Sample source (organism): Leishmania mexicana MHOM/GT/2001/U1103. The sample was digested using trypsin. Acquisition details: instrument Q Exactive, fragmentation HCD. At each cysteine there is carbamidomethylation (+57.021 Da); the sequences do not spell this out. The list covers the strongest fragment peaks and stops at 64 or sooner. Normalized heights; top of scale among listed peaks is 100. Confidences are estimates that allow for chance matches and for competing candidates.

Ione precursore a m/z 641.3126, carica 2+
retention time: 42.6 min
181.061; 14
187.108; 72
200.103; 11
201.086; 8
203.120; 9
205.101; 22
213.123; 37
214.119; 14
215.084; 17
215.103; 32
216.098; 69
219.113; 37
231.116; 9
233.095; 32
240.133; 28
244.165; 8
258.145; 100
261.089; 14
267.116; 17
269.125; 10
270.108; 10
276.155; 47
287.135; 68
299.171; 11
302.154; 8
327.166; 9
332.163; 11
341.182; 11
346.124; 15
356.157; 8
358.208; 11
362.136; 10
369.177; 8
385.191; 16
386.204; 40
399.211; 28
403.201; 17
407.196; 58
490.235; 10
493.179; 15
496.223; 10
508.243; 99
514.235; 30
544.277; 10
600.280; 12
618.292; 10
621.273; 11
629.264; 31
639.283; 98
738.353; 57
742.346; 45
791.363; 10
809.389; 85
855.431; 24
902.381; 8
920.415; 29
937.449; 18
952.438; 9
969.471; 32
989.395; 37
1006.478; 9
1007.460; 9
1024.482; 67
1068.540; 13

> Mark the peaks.
258.15	b3
508.24	y4
639.28	y5
809.39	y7
187.11	internal VS
216.10	internal SQ
287.14	internal SQA
1024.48	y9
407.20	y3
738.35	y6
276.16	y2
386.20	internal AVSQ
233.10	internal MT
920.42	y8-NH3
240.13	b3-H2O
205.10	internal MT-CO
937.45	y8
403.20	internal AVMT
215.08	internal MT-H2O
493.18	internal MTME
261.09	internal ME
332.16	internal VMT
299.17	internal QAV
621.27	y5-H2O
200.10	internal QA
362.14	internal TME
490.24	y4-H2O
269.13	internal SQA-H2O
544.28	b6
1007.46	y9-NH3
327.17	b4-H2O
203.12	internal VM-CO
231.12	internal VM
1006.48	b10
302.15	internal AVM

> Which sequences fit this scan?
SAVSQAVMTMEK
P(correct): 99%
Probably mixed in: DVVNLIDDSHR, charge 2, m/z 641.82; its peaks: b2 215.10, y3 399.21, y4 514.24, y5 629.26, y6 742.35, y7 855.43, y8 969.47, y9 1068.54